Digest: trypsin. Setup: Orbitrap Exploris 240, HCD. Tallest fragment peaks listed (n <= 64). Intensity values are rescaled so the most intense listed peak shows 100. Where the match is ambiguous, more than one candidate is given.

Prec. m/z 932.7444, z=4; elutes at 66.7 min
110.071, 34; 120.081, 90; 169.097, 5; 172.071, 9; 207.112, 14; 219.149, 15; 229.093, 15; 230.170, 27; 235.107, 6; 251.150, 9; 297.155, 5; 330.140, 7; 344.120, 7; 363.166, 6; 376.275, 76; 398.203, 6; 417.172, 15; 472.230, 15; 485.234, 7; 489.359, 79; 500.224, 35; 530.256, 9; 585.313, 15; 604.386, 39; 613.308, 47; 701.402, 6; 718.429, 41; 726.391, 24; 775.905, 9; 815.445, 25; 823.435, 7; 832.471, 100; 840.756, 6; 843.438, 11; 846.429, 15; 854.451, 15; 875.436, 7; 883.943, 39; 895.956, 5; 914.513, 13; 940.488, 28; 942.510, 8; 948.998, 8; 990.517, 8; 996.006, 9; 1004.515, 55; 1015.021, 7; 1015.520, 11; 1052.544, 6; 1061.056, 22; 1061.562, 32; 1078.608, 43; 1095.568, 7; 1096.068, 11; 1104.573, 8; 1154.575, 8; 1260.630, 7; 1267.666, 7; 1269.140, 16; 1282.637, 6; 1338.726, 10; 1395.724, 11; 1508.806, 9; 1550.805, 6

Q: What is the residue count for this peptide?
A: Residue count: 31.

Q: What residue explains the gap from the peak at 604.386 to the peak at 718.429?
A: Between the peaks lies a gap of 114.043, matching asparagine (N), for which the residue mass is 114.043.

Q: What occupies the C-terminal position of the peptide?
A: K (lysine).

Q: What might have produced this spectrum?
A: SFQHLLQTLNRPDSELQLSTGNGLFVNNDLK[+229.1629]
Confidence: 0.99

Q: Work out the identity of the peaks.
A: immonium H 110.071; immonium F 120.081; internal-GN 172.071; a2 207.112; internal-NN 229.093; tag ion 230.170; b2 235.107; internal-HL 251.150; internal-TGNG 330.140; internal-NND 344.120; b3 363.166; y1 376.275; a4 472.230; y2 489.359; b4 500.224; a5 585.313; y3 604.386; b5 613.308; y4-NH3 701.402; y4 718.429; b6 726.391; b13^2 775.905; y5-NH3 815.445; y5 832.471; b23^3 846.429; b7 854.451; b15-NH3^2 875.436; b15^2 883.943; y6-NH3 914.513; b16^2 940.488; b17-NH3^2 996.006; b17^2 1004.515; b18-NH3^2 1052.544; b18^2 1061.056; b18^2+i 1061.562; y7 1078.608; b19-H2O^2 1095.568; b19-NH3^2 1096.068; b19^2 1104.573; b23-NH3^2 1260.630; b23^2 1269.140; b11 1338.726; b13 1550.805

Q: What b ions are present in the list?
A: b2, b3, b4, b5, b6, b7, b11, b13, b15, b16, b17, b18, b19 and b23.

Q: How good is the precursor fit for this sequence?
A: The m/z calculates to 932.7456, so the error is -1.3 ppm.

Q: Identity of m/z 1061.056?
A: Peak m/z 1061.056 -> b18^2: the first 18 residues (SFQHLLQTLNRPDSELQL), charge 2+.

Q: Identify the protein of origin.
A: Alpha-1-antitrypsin 1-1 (Serpina1a, P07758), residues 113 to 143; it is shared, with other genes numbering 4.